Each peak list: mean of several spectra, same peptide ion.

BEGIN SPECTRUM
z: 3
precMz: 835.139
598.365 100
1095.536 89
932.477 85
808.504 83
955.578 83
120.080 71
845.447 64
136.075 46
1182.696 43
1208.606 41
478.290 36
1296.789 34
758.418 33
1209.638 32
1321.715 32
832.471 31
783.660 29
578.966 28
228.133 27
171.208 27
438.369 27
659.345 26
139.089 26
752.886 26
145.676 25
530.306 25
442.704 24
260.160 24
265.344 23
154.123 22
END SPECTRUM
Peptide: RLNTIPLFVQLLYSSVENIQR - confident
PTMs: none; Explained intensity: 70%; Order not shown by the fragments: R1-I5, P6-L7, V9-Q10, N18-R21
Assigned peaks: 120.080: F immonium | 136.075: Y immonium | 228.133: int. LN | 478.290: b8^2+ | 530.306: y4 | 598.365: b5 | 659.345: y5 | 758.418: y6 | 808.504: b7 | 845.447: y7 | 932.477: y8 | 955.578: b8 | 1095.536: y9 | 1182.696: b10 | 1208.606: y10 | 1321.715: y11

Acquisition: Sampled organism(s): Homo sapiens. Fragmented by HCD.